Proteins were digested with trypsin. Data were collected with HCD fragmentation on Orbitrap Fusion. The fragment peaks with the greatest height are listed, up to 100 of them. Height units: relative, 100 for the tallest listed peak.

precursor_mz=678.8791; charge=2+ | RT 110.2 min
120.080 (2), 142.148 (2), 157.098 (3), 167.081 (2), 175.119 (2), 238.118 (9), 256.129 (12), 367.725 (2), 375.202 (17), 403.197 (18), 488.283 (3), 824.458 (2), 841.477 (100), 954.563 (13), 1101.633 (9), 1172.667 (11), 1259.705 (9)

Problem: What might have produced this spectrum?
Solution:
- PSAFIPVEEVLR	secure, 99%

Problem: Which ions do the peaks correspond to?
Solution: F immonium = 120.080, a2 = 157.098, b2-H2O = 167.081, y1 = 175.119, b3-H2O = 238.118, b3 = 256.129, a4 = 375.202, b4 = 403.197, y7-NH3 = 824.458, y7 = 841.477, y8 = 954.563, y9 = 1101.633, y10 = 1172.667, y11 = 1259.705

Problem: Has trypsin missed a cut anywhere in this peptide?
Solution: No.

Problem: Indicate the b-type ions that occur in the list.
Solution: b3 and b4.

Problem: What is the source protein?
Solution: Sestrin-2 (SESN2, P58004), residues 44 to 55.